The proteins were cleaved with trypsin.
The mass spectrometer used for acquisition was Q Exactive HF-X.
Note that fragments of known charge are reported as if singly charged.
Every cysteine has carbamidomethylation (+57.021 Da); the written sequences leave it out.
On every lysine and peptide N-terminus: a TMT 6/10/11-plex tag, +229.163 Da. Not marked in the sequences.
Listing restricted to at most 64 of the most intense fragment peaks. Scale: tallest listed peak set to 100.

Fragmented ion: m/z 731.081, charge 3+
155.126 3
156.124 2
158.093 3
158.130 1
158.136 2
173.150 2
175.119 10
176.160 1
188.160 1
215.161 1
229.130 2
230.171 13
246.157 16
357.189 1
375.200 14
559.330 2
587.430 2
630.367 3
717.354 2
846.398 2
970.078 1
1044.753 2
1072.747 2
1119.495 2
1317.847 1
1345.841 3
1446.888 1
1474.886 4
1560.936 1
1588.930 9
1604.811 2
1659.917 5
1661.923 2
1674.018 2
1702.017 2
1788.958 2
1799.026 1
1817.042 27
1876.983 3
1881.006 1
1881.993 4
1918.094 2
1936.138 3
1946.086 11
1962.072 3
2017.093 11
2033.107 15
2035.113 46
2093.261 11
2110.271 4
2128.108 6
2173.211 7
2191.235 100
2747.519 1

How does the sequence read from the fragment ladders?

Precursor m/z 731.081 at 3+ works out to 2190.221 Da neutral mass.

y series (read from the C-terminus; start 19.018, water plus a proton):
y1 175.119: +156.101 = R
y2 246.157: +71.038 = A
y3 375.200: +129.043 = E
y? 717.354: +342.154 = an unresolved gap
y? 846.398: +129.044 = E
y? 1119.495: +273.097 = a gap, perhaps C(+57.02) + L/I, or S + W
y? 1604.811: +485.316 = a gap, perhaps K(+229.16) + Q
From the last y ion to the whole peptide (MH+): 586.42 = K(+229.16) with the terminal +229.16

We read the b series from the N-terminus, starting from a proton (1.007):
b1 587.430: +586.423 = K(+229.16) with the terminal +229.16
b3 1072.747: +485.317 = a gap, perhaps K(+229.16) + Q
b? 1345.841: +273.094 = a gap, perhaps S + W
b? 1474.886: +129.045 = E
b? 1588.930: +114.044 = N
b? 1702.017: +113.087 = L/I
b? 1817.042: +115.025 = D
b? 1946.086: +129.044 = E
Step from the last b ion to MH+ less water: 227.13 = a gap, perhaps A + R, or L/I + N, or Q + V

So far the sequence reads K[485.317][273.094]ENLDEAR, with masses in place of the unread parts. L = Leu or Ile.

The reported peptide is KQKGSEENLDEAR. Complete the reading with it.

485.317 = QK[TMT6plex] (calculated 485.316)
273.094 = GSE (calculated 273.096)
Its calculated mass is 2190.221 Da, and the precursor gives 2190.221.

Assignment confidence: very high
Explained peaks: 158.093 y1-NH3, 175.119 y1, 229.130 y2-NH3, 230.171 whole tag, 246.157 y2, 357.189 y3-H2O, 375.200 y3, 587.430 b1, 717.354 y6, 846.398 y7, 1044.753 a3, 1072.747 b3, 1119.495 y10, 1317.847 a6, 1345.841 b6, 1446.888 a7, 1474.886 b7, 1560.936 a8, 1588.930 b8, 1604.811 y12, 1674.018 a9, 1702.017 b9, 1799.026 b10-H2O, 1817.042 b10, 1918.094 a11, 1946.086 b11, 2191.235 parent